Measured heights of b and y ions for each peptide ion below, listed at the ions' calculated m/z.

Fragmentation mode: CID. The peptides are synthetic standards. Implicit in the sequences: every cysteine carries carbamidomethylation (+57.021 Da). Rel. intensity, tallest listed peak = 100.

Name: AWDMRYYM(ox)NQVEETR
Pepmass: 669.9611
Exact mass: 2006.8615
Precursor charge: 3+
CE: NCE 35
Product m/z|RA|Ion
258.124|9.0|b2
276.167|6.0|y2
373.151|4.0|b3
381.193|1.0|y6++
405.209|6.0|y3
412.181|1.0|b6++
438.215|2.0|y7++
504.191|2.0|b4
511.732|5.0|y8++
534.252|60.0|y4
567.231|14.0|b8++
593.264|6.0|y9++
624.252|10.0|b9++
633.320|55.0|y5
660.292|12.0|b5
674.796|1.0|y10++
688.282|56.0|b10++
737.816|56.0|b11++
752.846|6.0|y11++
761.379|6.0|y6
802.337|9.0|b12++
818.366|15.0|y12++
823.356|4.0|b6
866.858|16.0|b13++
875.880|100.0|y13++
917.382|3.0|b14++
968.919|3.0|y14++
986.419|5.0|b7
1022.457|2.0|y8
1133.454|5.0|b8
1247.497|1.0|b9

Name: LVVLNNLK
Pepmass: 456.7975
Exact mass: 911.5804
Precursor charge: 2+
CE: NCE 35
Product m/z|RA|Ion
213.160|32.0|b2
312.228|8.0|b3
350.721|7.0|y6++
425.312|3.0|b4
488.283|8.0|y4
601.367|19.0|y5
700.435|100.0|y6
799.504|2.0|y7

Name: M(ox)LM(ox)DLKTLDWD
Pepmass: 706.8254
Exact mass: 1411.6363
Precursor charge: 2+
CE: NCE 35
Product m/z|RA|Ion
261.127|8.6|b2
320.124|22.9|y2
408.162|7.1|b3
435.151|12.9|y3
445.735|4.3|y7++
489.754|2.9|b8++
523.189|14.3|b4
547.267|11.4|b9++
548.235|7.1|y4
576.766|10.0|y9++
633.308|7.1|y10++
636.273|61.4|b5
640.307|100.0|b10++
649.283|28.6|y5
764.368|7.1|b6
777.378|44.3|y6
865.416|10.0|b7
890.462|12.9|y7
978.500|50.0|b8
1005.489|21.4|y8
1093.527|87.2|b9
1152.524|27.1|y9

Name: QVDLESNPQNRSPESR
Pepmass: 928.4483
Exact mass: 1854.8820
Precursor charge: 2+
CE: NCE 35
Product m/z|RA|Ion
262.151|2.9|y2
488.246|4.3|y4
535.771|1.4|y9++
575.278|5.7|y5
636.308|11.4|y11++
700.829|2.9|y12++
757.371|100.0|y13++
814.885|5.7|y14++
864.419|4.3|y15++
1011.474|2.9|b9
1070.534|2.9|y9
1281.618|1.4|b11
1368.650|1.4|b12
1594.746|8.6|b14

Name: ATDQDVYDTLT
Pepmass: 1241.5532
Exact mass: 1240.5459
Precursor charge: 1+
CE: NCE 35
Product m/z|RA|Ion
531.205|3.0|b5
612.288|8.0|y5
630.273|12.0|b6
793.336|12.0|b7
826.383|8.0|y7
908.363|16.0|b8
1009.411|27.0|b9
1069.468|2.0|y9
1122.495|100.0|b10

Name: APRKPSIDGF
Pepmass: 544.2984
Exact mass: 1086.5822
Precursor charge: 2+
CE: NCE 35
Product m/z|RA|Ion
166.086|4.0|y1
223.108|2.0|y2
319.193|2.0|b6++
325.198|4.0|b3
338.135|3.0|y3
375.735|14.0|b7++
433.248|100.0|b8++
451.219|5.0|y4
453.293|24.0|b4
460.253|6.0|y8++
461.759|30.0|b9++
508.780|14.0|y9++
538.251|1.0|y5
550.346|1.0|b5
635.304|10.0|y6
637.378|1.0|b6
750.462|17.0|b7
763.398|4.0|y7
865.489|4.0|b8
919.500|1.0|y8
922.510|3.0|b9

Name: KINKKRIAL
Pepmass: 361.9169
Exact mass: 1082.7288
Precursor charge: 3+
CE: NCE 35
Product m/z|RA|Ion
300.713|2.0|y5++
356.229|100.0|b3
421.782|4.0|y7++
476.824|8.0|b8++
478.324|14.0|y8++

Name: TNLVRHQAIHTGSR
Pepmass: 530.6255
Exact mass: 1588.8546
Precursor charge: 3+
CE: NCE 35
Product m/z|RA|Ion
175.119|7.3|y1
216.098|19.5|b2
279.143|19.5|y5++
319.172|12.2|y3
329.182|12.2|b3
335.685|4.9|y6++
361.209|2.4|b6++
371.204|7.3|y7++
420.220|43.9|y4
425.238|26.8|b7++
428.250|7.3|b4
435.233|4.9|y8++
460.757|78.0|b8++
503.762|48.8|y9++
517.299|53.7|b9++
557.279|70.8|y5
581.813|26.8|y10++
584.352|12.2|b5
585.828|21.9|b10++
631.347|68.3|y11++
636.352|9.8|b11++
664.863|9.8|b12++
670.363|75.6|y6
687.889|100.0|y12++
708.379|12.2|b13++
721.410|34.2|b6
741.400|24.4|y7
744.911|9.8|y13++
849.469|2.4|b7
869.459|4.9|y8
920.506|7.3|b8
1033.590|12.2|b9